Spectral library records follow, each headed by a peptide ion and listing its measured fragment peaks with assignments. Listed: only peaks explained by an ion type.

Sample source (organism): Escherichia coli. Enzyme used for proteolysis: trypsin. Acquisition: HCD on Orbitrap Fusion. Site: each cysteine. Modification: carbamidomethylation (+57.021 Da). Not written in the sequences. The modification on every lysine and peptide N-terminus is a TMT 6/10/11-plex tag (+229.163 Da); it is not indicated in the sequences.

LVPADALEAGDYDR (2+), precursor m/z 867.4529
136.075[4] <immonium Y>
158.092[4] <y1-NH3>
175.119[44] <y1>
273.119[4] <y2-NH3>
279.097[3] <internal-DY>
284.124[12] <internal-PAD>
290.146[2] <y2>
355.161[10] <internal-PADA>
436.181[3] <y3-NH3>
442.328[74] <b2>
453.208[48] <y3>
468.244[6] <internal-PADAL>
551.208[3] <y4-NH3>
568.234[3] <y4>
597.286[4] <internal-PADALE>
625.256[4] <y5>
696.292[22] <y6>
725.443[24] <b5>
796.479[13] <b6>
825.334[4] <y7>
909.564[6] <b7>
938.417[4] <y8>
1009.454[49] <y9>
1038.603[7] <b8>
1124.480[7] <y10>
1195.518[5] <y11>
1274.557[5] <y12-H2O>
1275.543[4] <y12-NH3>
1281.688[7] <b11>
1292.569[100] <y12>
1391.638[21] <y13>
1559.767[3] <b13>
Certainty: near certain, 99%

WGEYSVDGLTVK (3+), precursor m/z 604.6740
136.075[17] <immonium Y>
159.113[6] <internal-SV-CO>
187.107[6] <internal-SV>
215.102[6] <internal-VD>
272.124[4] <internal-VDG>
272.160[5] <internal-GLT>
293.113[11] <internal-EY>
376.281[100] <y1>
416.255[7] <b1>
475.350[62] <y2>
576.398[76] <y3>
602.319[43] <b3>
728.492[6] <y5-H2O>
737.387[6] <a4>
746.503[11] <y5>
765.382[31] <b4>
824.419[5] <a5>
834.403[36] <b5-H2O>
843.520[6] <y6-H2O>
852.414[42] <b5>
861.527[15] <y6>
923.485[6] <a6>
951.480[13] <b6>
1066.508[29] <b7>
1095.535[4] <a8>
1123.530[44] <b8>
1319.650[5] <b10-H2O>
Certainty: near certain, 99%